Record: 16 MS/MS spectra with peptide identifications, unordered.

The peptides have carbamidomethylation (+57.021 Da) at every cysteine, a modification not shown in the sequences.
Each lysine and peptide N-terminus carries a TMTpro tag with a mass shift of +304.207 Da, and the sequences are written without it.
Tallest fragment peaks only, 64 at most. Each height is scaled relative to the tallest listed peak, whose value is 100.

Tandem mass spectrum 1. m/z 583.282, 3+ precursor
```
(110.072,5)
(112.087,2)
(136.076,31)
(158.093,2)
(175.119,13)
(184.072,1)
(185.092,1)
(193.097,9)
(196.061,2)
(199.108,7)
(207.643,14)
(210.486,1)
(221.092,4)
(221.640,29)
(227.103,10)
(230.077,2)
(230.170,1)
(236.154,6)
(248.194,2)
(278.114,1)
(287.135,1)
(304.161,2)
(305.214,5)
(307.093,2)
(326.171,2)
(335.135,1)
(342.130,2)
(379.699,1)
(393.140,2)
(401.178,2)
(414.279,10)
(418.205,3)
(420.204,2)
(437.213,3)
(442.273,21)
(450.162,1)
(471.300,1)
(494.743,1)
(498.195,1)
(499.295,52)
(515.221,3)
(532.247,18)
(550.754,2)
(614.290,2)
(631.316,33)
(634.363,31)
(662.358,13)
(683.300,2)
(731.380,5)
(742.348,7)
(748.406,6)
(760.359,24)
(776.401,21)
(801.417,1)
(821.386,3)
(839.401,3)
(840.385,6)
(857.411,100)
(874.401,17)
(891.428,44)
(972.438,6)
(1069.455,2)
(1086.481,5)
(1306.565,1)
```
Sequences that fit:
* HGYNDPEVNNER	0.99
Marked peaks:
ion	m/z
y(7)+	857.411
b(2)+	499.295
b(5)+	891.428
y(5)+	631.316
imm(Y)	136.076
a(3)+	634.363
b(1)++	221.640
y(6)+	760.359
b(1)+	442.273
b(4)+	776.401
y(4)+	532.247
b(5)-NH3+	874.401
b(3)+	662.358
y(1)+	175.119
internal PE	227.103
a(1)+	414.279
internal GY-CO	193.097
internal PE-CO	199.108
y(6)-H2O+	742.348
a(4)+	748.406
y(8)+	972.438
y(7)-NH3+	840.385
imm(H)	110.072
y(9)+	1086.481
whole tag	305.214
internal GY	221.092
y(3)+	418.205
y(4)-NH3+	515.221
b(5)-H2O++	437.213
y(7)-H2O+	839.401
y(2)+	304.161
internal ND	230.077
y(3)-NH3+	401.178
y(5)-NH3+	614.290
internal PEV	326.171
y(1)-NH3+	158.093
internal DPE	342.130
imm(R-NH3)	112.087
internal PEVNNE	683.300
y(7)-H2O++	420.204
y(9)-NH3+	1069.455
b(7)-NH3++	550.754
internal YND	393.140
internal GYN	335.135
y(11)+	1306.565
b(6)++	494.743
y(2)-NH3+	287.135
a(2)+	471.300
b(4)-H2O++	379.699
internal YN	278.114
internal GYND	450.162

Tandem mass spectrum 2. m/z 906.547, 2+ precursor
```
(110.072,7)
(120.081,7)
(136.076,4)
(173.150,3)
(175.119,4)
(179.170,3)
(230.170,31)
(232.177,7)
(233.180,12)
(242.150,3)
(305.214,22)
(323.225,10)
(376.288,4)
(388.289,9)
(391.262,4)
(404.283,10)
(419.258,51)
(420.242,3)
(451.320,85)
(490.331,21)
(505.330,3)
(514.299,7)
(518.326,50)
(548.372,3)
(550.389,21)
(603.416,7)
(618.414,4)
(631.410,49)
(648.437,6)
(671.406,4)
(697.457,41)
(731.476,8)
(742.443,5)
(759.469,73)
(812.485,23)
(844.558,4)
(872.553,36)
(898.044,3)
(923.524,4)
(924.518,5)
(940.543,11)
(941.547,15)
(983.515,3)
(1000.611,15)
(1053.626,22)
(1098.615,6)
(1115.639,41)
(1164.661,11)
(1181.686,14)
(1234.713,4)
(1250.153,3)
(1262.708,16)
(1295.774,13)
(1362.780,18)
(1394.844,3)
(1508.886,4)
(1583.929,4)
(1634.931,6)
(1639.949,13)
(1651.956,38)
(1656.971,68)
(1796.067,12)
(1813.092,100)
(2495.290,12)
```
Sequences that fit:
* NVLQIQDFVK	0.99
Marked peaks:
ion	m/z
y(1)+	451.320
b(4)+	759.469
b(1)+	419.258
b(2)+	518.326
b(3)+	631.410
b(7)+	1115.639
y(3)+	697.457
b(5)+	872.553
y(4)+	812.485
whole tag	305.214
y(6)+	1053.626
a(2)+	490.331
y(2)+	550.389
b(8)+	1262.708
b(6)+	1000.611
y(7)+	1181.686
y(5)+	940.543
y(7)-NH3+	1164.661
a(4)+	731.476
a(3)+	603.416
imm(F)	120.081
b(7)-NH3+	1098.615
b(4)-NH3+	742.443
a(8)+	1234.713
a(5)+	844.558
a(1)+	391.262
y(5)-NH3+	923.524
internal LQ	242.150

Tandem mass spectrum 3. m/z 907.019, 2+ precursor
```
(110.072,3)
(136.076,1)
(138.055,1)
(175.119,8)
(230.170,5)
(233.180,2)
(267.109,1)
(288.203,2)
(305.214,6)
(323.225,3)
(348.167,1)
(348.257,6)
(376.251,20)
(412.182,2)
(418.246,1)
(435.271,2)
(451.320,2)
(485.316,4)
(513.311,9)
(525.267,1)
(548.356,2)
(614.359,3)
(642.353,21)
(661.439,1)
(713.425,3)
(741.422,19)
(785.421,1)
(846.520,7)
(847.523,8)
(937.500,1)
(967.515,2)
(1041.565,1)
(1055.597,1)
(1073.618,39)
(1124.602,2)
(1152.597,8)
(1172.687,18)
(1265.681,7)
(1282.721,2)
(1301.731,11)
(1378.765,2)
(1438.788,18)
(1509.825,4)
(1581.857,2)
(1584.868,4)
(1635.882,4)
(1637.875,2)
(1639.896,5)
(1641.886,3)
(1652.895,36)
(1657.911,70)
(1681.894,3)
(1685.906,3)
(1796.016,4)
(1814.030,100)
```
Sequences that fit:
* AHEVPEGQLLFIR	0.99
Marked peaks:
ion	m/z
b(3)+	642.353
b(1)+	376.251
b(4)+	741.422
b(2)+	513.311
y(1)+	175.119
b(8)+	1152.597
b(9)+	1265.681
y(7)+	846.520
whole tag	305.214
a(1)+	348.257
a(2)+	485.316
a(4)+	713.425
a(3)+	614.359
imm(H)	110.072
b(10)+	1378.765
b(6)+	967.515
y(3)+	435.271
y(11)-H2O+	1282.721
internal PEGQ	412.182
y(4)+	548.356
y(2)+	288.203
a(8)+	1124.602
y(9)-NH3+	1055.597
y(3)-NH3+	418.246
y(5)+	661.439
internal PEGQL	525.267

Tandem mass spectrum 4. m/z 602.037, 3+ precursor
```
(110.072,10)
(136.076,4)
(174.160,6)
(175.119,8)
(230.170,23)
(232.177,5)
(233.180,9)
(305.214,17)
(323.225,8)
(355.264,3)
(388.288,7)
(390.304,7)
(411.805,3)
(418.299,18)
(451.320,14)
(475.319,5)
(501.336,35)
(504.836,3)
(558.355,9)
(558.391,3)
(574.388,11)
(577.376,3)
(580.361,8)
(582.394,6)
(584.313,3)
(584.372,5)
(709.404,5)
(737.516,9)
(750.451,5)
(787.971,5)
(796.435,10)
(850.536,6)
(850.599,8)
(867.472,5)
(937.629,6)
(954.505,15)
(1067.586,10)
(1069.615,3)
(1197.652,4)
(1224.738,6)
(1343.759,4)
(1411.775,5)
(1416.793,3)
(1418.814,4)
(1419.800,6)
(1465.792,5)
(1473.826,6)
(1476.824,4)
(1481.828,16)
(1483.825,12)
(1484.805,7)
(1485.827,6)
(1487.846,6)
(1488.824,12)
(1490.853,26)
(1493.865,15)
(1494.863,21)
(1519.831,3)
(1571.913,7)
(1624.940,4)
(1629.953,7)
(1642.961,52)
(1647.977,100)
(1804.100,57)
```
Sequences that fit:
* KISASEEK	0.90
Marked peaks:
ion	m/z
prec+	1804.100
whole tag	305.214
y(6)+	954.505
y(1)+	451.320
y(7)+	1067.586
y(4)+	796.435
b(1)+	737.516
b(2)+	850.599
y(2)+	580.361
b(3)+	937.629
b(6)+	1224.738
y(5)+	867.472
y(3)+	709.404
b(4)++	504.836

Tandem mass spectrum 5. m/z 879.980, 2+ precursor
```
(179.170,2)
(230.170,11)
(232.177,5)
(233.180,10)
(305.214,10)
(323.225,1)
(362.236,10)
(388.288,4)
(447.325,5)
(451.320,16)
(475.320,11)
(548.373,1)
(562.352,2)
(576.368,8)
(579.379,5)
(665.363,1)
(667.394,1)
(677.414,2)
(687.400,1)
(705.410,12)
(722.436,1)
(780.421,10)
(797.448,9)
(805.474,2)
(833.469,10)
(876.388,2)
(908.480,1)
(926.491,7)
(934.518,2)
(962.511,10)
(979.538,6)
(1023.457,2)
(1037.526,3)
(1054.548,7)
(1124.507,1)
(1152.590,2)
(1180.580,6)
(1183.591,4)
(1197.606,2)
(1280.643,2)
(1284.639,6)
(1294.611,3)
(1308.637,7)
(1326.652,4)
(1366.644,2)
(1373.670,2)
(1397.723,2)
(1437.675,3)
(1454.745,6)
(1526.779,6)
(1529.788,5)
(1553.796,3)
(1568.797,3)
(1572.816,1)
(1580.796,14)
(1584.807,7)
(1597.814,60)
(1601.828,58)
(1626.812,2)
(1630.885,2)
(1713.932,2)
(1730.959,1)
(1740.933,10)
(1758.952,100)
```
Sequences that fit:
* SCILQADSEK	0.90
Marked peaks:
ion	m/z
prec+	1758.952
y(1)+	451.320
whole tag	305.214
b(9)+	1308.637
a(9)+	1280.643
y(2)-H2O+	562.352
y(3)+	667.394
b(3)+	665.363

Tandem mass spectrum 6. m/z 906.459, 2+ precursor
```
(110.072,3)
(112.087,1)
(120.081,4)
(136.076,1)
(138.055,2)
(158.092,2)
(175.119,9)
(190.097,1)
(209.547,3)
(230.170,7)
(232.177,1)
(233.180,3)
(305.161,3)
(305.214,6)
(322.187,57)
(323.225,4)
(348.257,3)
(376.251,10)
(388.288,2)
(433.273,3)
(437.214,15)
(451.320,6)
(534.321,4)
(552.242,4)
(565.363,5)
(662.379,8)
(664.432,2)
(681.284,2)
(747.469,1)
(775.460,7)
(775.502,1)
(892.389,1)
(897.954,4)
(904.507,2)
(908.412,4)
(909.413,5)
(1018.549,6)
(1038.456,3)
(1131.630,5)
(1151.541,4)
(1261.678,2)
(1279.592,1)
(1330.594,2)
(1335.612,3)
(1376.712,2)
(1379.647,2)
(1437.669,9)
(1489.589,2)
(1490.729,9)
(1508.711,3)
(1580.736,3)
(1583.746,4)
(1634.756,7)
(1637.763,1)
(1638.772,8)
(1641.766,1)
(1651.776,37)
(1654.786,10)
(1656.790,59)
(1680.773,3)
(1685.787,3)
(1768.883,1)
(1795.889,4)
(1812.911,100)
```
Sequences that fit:
* AGTQIENIEDDFR	0.99
Marked peaks:
ion	m/z
y(2)+	322.187
y(3)+	437.214
b(1)+	376.251
b(11)+	1490.729
y(1)+	175.119
b(4)+	662.379
b(5)+	775.460
b(7)+	1018.549
whole tag	305.214
b(8)+	1131.630
y(4)+	552.242
imm(F)	120.081
b(3)+	534.321
y(7)+	908.412
a(1)+	348.257
y(2)-NH3+	305.161
b(2)+	433.273
b(6)+	904.507
y(1)-NH3+	158.092
y(5)+	681.284
y(11)+	1379.647
a(5)+	747.469
imm(R-NH3)	112.087

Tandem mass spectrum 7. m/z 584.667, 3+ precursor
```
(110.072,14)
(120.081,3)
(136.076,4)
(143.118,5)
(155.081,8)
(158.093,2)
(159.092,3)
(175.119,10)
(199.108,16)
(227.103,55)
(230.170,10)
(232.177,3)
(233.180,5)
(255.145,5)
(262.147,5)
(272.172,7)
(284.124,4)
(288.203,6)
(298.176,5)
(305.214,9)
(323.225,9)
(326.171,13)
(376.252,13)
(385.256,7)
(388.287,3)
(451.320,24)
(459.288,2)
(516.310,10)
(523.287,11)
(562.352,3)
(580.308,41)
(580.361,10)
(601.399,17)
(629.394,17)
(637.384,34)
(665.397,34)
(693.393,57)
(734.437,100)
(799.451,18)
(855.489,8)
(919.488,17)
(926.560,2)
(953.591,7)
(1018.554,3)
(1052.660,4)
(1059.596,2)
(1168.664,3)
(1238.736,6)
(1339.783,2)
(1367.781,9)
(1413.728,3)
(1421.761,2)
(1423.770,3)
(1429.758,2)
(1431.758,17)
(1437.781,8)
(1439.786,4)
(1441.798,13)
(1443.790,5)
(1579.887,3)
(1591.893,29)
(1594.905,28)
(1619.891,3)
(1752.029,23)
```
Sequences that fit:
* AM(+15.99)GIPEVPGEK	0.99
Marked peaks:
ion	m/z
y(4)+	734.437
b(4)+	693.393
b(3)+	580.308
a(4)+	665.397
y(3)+	637.384
y(1)+	451.320
b(4)-CH4SO+	629.394
b(6)+	919.488
internal PEV	326.171
b(1)+	376.252
b(2)+	523.287
y(2)+	580.361
b(3)-CH4SO+	516.310
whole tag	305.214
b(6)-CH4SO+	855.489
internal PGE	284.124
y(2)-H2O+	562.352
b(7)+	1018.554
y(7)+	1059.596
b(2)-CH4SO+	459.288

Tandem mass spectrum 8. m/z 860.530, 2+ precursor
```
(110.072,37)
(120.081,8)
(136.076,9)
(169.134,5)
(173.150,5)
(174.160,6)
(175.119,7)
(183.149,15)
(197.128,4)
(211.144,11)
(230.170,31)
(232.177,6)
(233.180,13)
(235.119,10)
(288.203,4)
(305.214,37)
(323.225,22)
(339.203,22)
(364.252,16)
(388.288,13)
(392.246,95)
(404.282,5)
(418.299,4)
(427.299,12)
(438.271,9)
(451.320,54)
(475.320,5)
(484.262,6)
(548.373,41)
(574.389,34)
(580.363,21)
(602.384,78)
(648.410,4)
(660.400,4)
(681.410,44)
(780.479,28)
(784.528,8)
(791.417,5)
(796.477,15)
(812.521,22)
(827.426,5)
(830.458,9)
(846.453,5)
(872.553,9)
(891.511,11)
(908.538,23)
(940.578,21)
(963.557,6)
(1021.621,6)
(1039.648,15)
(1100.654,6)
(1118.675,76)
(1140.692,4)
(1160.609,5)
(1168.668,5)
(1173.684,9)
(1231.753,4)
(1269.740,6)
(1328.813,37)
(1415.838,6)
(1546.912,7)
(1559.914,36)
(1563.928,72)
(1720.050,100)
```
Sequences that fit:
* SPLPIQVTEK	0.99
Marked peaks:
ion	m/z
prec+	1720.050
b(1)+	392.246
b(3)+	602.384
y(7)+	1118.675
y(1)+	451.320
y(3)+	681.410
whole tag	305.214
y(9)+	1328.813
a(3)+	574.389
y(4)+	780.479
y(5)+	908.538
b(5)+	812.521
internal PIQ	339.203
y(2)+	580.363
b(6)+	940.578
a(1)+	364.252
b(7)+	1039.648
internal PL-CO	183.149
internal PL	211.144
y(5)-NH3+	891.511
internal PIQV	438.271
a(5)+	784.528
b(9)+	1269.740
y(6)+	1021.621
y(7)-H2O+	1100.654
b(8)+	1140.692
internal PLPIQV	648.410
y(8)+	1231.753

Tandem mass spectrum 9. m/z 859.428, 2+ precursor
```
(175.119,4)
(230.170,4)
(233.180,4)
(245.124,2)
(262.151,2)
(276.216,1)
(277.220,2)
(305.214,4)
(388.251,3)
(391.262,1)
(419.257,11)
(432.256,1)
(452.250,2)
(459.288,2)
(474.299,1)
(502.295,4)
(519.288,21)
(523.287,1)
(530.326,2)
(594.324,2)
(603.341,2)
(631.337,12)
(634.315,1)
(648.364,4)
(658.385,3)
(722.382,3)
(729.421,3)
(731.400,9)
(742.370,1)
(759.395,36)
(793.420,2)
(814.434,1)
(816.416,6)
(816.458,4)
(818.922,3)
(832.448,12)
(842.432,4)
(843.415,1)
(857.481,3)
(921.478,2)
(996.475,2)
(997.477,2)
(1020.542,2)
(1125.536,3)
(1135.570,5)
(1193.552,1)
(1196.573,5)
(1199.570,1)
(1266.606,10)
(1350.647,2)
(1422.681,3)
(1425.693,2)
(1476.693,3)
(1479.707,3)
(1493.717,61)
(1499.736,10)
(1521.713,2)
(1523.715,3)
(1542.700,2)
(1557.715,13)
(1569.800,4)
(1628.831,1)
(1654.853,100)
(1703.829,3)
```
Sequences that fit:
* M(+15.99)AAQAQYDSAVSR	0.90
Marked peaks:
ion	m/z
y(5)+	519.288
y(12)+	1266.606
b(8)-CH4SO+	1135.570
y(1)+	175.119
whole tag	305.214
b(4)+	722.382
b(5)-CH4SO+	729.421
b(6)-CH4SO+	857.481
b(4)-CH4SO+	658.385
b(5)+	793.420
b(2)-CH4SO+	459.288
b(1)+	452.250
y(9)+ M+1	997.477
y(2)-NH3+	245.124
b(3)-CH4SO+	530.326
b(7)-CH4SO+	1020.542
y(9)+	996.475
b(6)+	921.478
b(3)+	594.324
y(2)+	262.151
b(8)+	1199.570
y(4)+	432.256
b(2)+	523.287
y(6)+	634.315

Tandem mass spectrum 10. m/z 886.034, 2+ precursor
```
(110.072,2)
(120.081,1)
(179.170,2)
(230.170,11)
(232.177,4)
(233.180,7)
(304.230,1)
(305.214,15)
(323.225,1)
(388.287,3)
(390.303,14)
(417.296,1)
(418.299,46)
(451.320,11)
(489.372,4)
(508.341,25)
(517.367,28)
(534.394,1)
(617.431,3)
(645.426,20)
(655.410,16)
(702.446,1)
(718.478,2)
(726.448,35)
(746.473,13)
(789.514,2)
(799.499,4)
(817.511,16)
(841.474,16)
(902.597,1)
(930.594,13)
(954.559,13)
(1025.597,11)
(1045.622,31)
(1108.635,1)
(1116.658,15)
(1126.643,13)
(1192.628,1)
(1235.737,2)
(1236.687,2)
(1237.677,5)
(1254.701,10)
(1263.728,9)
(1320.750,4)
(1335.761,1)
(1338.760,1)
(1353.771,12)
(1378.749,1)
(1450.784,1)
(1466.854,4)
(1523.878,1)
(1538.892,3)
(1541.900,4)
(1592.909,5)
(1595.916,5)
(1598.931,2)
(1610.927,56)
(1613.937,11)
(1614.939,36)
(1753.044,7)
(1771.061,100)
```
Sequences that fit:
* LVQTALDAFGK	0.99
Marked peaks:
ion	m/z
prec+	1771.061
b(1)+	418.299
y(4)+	726.448
b(7)+	1045.622
b(2)+	517.367
y(2)+	508.341
b(3)+	645.426
y(3)+	655.410
b(5)+	817.511
y(5)+	841.474
b(8)+	1116.658
whole tag	305.214
a(1)+	390.303
y(8)+	1126.643
y(6)+	954.559
b(6)+	930.594
b(4)+	746.473
y(10)+	1353.771
y(7)+	1025.597
y(1)+	451.320
y(9)+	1254.701
b(9)+	1263.728
y(9)-NH3+	1237.677
b(5)-H2O+	799.499
b(10)+	1320.750
a(2)+	489.372
a(3)+	617.431
a(5)+	789.514
a(9)+	1235.737
a(4)+	718.478
y(9)-H2O+	1236.687
y(8)-H2O+	1108.635
imm(F)	120.081
a(6)+	902.597
y(10)-H2O+	1335.761

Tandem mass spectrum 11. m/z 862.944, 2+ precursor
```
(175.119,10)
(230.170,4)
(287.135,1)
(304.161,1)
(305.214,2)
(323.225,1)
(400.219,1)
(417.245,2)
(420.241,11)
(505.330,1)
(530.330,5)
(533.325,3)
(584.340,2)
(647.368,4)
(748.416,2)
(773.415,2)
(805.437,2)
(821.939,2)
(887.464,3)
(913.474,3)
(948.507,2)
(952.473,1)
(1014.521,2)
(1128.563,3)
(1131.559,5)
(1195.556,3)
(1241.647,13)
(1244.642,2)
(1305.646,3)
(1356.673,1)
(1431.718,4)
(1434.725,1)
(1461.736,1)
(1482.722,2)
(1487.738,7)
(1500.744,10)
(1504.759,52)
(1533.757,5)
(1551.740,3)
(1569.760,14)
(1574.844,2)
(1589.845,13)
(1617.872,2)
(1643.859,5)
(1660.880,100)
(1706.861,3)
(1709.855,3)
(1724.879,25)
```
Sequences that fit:
* DLNTGM(+15.99)NEILER	0.99
Marked peaks:
ion	m/z
prec+	1724.879
y(11)-CH4SO+	1241.647
b(1)+	420.241
y(1)+	175.119
y(4)+	530.330
b(8)-CH4SO+	1131.559
b(3)+	647.368
b(8)+	1195.556
y(10)-CH4SO+	1128.563
y(8)-CH4SO+	913.474
b(2)+	533.325
y(11)+	1305.646
y(6)+	773.415
y(9)-CH4SO+	1014.521
b(4)+	748.416
whole tag	305.214
b(9)-CH4SO+	1244.642
b(5)+	805.437
y(3)+	417.245
y(2)-NH3+	287.135
b(6)+	952.473
y(3)-NH3+	400.219
y(2)+	304.161
a(2)+	505.330

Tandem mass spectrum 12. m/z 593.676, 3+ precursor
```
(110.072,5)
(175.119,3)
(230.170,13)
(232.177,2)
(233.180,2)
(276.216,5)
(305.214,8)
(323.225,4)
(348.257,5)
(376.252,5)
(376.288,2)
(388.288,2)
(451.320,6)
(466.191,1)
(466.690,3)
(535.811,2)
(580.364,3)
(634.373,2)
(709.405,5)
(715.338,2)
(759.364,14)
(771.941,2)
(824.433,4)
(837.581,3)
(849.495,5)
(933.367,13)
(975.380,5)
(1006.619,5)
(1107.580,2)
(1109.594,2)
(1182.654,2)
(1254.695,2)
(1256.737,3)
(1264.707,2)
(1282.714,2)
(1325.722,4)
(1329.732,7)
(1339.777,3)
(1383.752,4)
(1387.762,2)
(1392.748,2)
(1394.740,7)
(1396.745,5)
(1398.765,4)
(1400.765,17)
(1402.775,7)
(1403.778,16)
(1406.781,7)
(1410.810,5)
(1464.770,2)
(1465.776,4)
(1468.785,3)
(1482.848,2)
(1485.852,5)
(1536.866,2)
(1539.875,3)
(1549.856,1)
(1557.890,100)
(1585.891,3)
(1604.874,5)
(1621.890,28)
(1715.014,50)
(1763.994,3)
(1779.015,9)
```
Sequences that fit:
* AM(+15.99)KDEEK	0.90
Marked peaks:
ion	m/z
y(6)+	1403.778
prec+	1779.015
whole tag	305.214
y(1)+	451.320
b(4)-CH4SO+	1006.619
y(3)+	709.405
b(1)+	376.252
a(1)+	348.257
y(4)+	824.433
y(6)-CH4SO+	1339.777
y(2)+	580.364
y(5)+	1256.737
b(6)-CH4SO+	1264.707
b(4)++	535.811

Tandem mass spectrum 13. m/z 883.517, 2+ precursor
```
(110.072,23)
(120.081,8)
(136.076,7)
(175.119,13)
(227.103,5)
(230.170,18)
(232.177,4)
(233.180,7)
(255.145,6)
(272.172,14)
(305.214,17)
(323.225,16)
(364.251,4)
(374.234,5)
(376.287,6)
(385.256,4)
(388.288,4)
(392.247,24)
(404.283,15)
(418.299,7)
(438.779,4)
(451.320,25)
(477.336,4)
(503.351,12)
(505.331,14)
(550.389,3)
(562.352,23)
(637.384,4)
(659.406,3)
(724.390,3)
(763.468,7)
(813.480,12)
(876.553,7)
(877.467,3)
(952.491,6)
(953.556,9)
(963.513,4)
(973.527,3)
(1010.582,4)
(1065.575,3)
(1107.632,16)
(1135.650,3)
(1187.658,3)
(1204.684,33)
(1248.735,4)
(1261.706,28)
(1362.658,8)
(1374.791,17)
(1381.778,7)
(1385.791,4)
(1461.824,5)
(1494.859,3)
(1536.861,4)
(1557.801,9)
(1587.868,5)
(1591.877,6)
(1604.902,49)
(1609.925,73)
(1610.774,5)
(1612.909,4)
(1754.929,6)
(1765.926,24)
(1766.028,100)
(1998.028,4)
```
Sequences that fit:
* SLGPPGPPFNIIPR	0.99
Marked peaks:
ion	m/z
prec+	1766.028
y(11)+	1204.684
y(12)+	1261.706
b(1)+	392.247
b(3)+	562.352
whole tag	305.214
y(13)+	1374.791
y(10)+	1107.632
b(2)+	505.331
y(2)+	272.172
y(1)+	175.119
b(6)+	813.480
y(8)+	953.556
imm(F)	120.081
b(11)+	1381.778
y(2)-NH3+	255.145
y(9)+	1010.582
a(2)+	477.336
a(1)+	364.251
y(3)+	385.256
y(11)-NH3+	1187.658
b(4)+	659.406
b(12)+	1494.859

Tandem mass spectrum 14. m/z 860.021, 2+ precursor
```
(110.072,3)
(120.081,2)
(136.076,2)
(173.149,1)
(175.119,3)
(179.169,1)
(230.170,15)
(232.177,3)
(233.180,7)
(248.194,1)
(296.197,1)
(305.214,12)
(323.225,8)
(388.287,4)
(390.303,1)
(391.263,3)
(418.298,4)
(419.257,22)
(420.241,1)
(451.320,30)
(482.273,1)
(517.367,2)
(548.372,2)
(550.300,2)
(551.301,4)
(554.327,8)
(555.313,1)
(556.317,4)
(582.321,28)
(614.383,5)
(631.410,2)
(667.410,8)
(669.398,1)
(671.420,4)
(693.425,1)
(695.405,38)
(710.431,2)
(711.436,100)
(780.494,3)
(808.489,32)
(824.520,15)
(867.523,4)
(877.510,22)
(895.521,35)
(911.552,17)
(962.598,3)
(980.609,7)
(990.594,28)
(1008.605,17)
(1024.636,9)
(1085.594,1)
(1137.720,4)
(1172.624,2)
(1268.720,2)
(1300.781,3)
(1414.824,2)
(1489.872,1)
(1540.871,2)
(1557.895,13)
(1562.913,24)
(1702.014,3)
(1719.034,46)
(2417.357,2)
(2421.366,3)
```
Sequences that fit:
* NYLLSLPYK	0.99
Marked peaks:
ion	m/z
y(3)+	711.436
prec+	1719.034
b(3)+	695.405
b(5)+	895.521
b(4)+	808.489
y(1)+	451.320
b(6)-H2O+	990.594
b(2)+	582.321
b(1)+	419.257
b(5)-H2O+	877.510
b(6)+	1008.605
y(5)+	911.552
y(4)+	824.520
whole tag	305.214
y(6)+	1024.636
a(2)+	554.327
a(3)+	667.410
a(6)+	980.609
y(2)+	614.383
y(7)+	1137.720
a(5)+	867.523
a(4)+	780.494
a(1)+	391.263
y(8)+	1300.781
imm(Y)	136.076
b(8)+	1268.720
y(3)-H2O+	693.425

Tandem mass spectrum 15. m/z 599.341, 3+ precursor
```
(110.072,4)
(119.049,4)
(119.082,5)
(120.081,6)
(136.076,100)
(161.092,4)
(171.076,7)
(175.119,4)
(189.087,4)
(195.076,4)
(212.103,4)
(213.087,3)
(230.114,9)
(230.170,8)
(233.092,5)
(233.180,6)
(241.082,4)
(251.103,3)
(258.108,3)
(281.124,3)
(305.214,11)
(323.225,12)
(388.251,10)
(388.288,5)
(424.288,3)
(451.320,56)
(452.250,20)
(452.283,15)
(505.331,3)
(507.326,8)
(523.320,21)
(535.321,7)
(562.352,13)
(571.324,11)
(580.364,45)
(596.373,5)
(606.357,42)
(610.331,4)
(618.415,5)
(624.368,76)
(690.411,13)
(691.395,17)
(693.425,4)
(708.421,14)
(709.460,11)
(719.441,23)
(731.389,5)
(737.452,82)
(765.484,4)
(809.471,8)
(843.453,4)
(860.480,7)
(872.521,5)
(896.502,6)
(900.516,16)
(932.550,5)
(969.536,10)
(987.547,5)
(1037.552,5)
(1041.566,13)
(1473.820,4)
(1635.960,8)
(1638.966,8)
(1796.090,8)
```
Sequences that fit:
* FATLYSTQEK	0.99
Marked peaks:
ion	m/z
imm(Y)	136.076
b(4)+	737.452
b(3)+	624.368
y(1)+	451.320
y(2)+	580.364
b(3)-H2O+	606.357
b(4)-H2O+	719.441
b(2)+	523.320
y(3)-NH3+	691.395
b(5)+	900.516
b(1)+	452.283
y(3)+	708.421
y(2)-H2O+	562.352
y(3)-H2O+	690.411
whole tag	305.214
a(4)+	709.460
b(6)-H2O+	969.536
internal TQ	230.114
y(4)+	809.471
internal ST-H2O	171.076
imm(F)	120.081
y(5)+	896.502
b(6)+	987.547
a(5)+	872.521
internal YS-H2O	233.092
a(3)+	596.373
internal ST-CO	161.092
internal TQ-H2O	212.103
internal ST	189.087
internal YS	251.103
internal QE	258.108
a(1)+	424.288

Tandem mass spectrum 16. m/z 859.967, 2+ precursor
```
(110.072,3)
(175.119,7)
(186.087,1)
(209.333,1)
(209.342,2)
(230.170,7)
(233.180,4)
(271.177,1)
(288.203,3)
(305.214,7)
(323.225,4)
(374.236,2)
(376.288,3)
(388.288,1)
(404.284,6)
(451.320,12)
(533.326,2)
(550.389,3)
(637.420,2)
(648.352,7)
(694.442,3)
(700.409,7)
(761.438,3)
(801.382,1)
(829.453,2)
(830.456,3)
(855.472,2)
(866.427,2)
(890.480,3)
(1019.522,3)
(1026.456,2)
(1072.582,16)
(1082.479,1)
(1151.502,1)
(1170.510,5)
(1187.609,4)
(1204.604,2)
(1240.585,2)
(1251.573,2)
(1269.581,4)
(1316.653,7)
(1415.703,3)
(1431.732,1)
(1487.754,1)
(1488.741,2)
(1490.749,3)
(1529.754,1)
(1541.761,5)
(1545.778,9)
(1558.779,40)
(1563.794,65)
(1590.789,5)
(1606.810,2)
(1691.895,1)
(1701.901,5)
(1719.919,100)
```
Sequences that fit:
* VEDLEEGQQVIR	0.90
Marked peaks:
ion	m/z
whole tag	305.214
y(6)+	700.409
y(1)+	175.119
b(3)+	648.352
b(1)+	404.284
b(5)+	890.480
b(6)+	1019.522
y(2)+	288.203
a(1)+	376.288
b(4)+	761.438
b(2)+	533.326
y(7)+	829.453
b(8)+	1204.604
b(10)+	1431.732
y(2)-NH3+	271.177

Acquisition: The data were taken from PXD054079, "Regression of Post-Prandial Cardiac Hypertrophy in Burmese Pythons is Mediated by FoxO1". The sample originates from Python bivittatus. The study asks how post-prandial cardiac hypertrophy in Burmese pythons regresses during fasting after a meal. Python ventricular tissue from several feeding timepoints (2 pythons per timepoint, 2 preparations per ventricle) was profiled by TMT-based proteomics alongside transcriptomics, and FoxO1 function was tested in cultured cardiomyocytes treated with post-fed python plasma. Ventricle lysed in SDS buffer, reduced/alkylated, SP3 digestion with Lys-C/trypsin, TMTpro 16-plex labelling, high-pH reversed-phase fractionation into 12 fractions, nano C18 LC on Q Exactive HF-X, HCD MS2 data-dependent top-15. The peptides come from proteins digested with trypsin. For these measurements the instrument was Q Exactive HF-X. Fragments with a clear isotope pattern were recalculated as singly charged ions.